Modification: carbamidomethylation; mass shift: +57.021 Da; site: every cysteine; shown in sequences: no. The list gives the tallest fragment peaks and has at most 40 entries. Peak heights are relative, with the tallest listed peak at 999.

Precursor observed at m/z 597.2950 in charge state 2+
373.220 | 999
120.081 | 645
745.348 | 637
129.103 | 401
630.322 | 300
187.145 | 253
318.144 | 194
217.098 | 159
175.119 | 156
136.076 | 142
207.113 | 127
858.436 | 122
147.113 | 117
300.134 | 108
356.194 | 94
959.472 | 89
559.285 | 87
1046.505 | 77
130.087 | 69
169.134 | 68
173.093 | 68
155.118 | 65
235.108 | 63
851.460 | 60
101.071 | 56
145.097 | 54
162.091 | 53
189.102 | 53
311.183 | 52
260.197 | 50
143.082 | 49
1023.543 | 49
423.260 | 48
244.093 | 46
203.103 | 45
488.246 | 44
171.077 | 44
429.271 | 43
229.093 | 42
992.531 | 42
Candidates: {"FSTIDAADPTR": 0.99}
Modified residues: none; Share of listed intensity explained: 65%; Bond coverage: 9 of 10; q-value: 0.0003; Protein match: Flagellar filament outer layer protein FlaA (TPE_2526, S6A1Z4); Observed mass: 1192.575 Da
Peak annotations: 120.08 = immonium F, 143.08 = internal-AA, 175.12 = y1, 207.11 = a2, 217.10 = b2-H2O, 235.11 = b2, 318.14 = b3-H2O, 356.19 = y3-NH3, 373.22 = y3, 488.25 = y4, 559.29 = y5, 630.32 = y6, 745.35 = y7, 858.44 = y8, 959.47 = y9, 1046.51 = y10

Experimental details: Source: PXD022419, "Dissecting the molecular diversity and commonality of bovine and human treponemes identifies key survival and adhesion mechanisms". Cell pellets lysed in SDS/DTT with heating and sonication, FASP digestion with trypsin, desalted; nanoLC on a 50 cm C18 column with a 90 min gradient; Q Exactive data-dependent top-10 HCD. The digesting enzyme was trypsin. These spectra were measured on Q Exactive.